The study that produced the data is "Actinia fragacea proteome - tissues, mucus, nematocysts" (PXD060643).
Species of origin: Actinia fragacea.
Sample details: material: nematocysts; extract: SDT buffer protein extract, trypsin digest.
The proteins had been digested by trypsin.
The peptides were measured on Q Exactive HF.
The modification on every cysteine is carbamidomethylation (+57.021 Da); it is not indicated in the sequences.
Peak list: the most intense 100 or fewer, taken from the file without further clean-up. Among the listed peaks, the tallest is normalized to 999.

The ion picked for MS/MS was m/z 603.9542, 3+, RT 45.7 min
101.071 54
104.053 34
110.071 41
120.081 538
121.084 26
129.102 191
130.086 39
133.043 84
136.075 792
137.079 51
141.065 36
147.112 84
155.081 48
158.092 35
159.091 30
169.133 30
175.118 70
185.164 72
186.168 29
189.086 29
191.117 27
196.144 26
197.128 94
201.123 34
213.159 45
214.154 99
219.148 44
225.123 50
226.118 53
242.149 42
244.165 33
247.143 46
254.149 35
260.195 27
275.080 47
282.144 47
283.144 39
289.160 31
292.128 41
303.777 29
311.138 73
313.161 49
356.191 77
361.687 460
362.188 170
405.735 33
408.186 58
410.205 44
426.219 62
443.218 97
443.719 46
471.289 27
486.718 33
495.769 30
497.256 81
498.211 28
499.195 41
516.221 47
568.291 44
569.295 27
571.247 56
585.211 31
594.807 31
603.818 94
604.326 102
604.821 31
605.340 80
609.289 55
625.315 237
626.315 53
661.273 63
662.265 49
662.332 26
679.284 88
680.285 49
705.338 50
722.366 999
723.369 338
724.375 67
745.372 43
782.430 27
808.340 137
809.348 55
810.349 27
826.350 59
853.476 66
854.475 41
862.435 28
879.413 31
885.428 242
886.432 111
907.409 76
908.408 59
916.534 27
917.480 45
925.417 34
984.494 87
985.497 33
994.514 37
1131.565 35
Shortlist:
1) QLGGCYFVYPGAAHNR 99%
Modified residues: only the fixed ones
Formula: C81H116N24O22S
Calculated monoisotopic mass: 1808.8417 Da
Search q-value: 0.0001
Observed mass: 1808.841 Da
Fragment annotation: 101.071 a_1; 110.071 imm H; 120.081 imm F; 121.084 imm F isotope; 133.043 imm C(cam); 136.075 imm Y; 137.079 imm Y isotope; 155.081 int(PG); 158.092 y_1-NH3; 175.118 y_1; 214.154 a_2; 219.148 int(FV-CO); 225.123 b_2-NH3; 226.118 int(PGA); 242.149 b_2; 247.143 int(FV); 275.080 int(GGC); 282.144 b_3-NH3; 283.144 int(YF-CO); 289.160 y_2; 311.138 int(YF); 313.161 y_6++; 356.191 b_4; 361.687 y_7++; 362.188 y_7++ isotope; 410.205 int(YFV); 426.219 y_3; 443.218 y_8++; 443.719 y_8++ isotope; 497.256 y_4; 498.211 b_5-H2O; 499.195 b_5-NH3; 516.221 b_5; 568.291 y_5; 569.295 y_5 isotope; 625.315 y_6; 626.315 y_6 isotope; 661.273 b_6-H2O; 679.284 b_6; 680.285 b_6 isotope; 705.338 y_7-NH3; 722.366 y_7; 723.369 y_7 isotope; 724.375 y_7 2nd isotope; 808.340 b_7-H2O; 809.348 b_7-H2O isotope; 810.349 b_7-H2O 2nd isotope; 826.350 b_7; 885.428 y_8; 886.432 y_8 isotope; 907.409 b_8-H2O; 908.408 b_8-H2O isotope; 925.417 b_8; 984.494 y_9; 985.497 y_9 isotope; 1131.565 y_10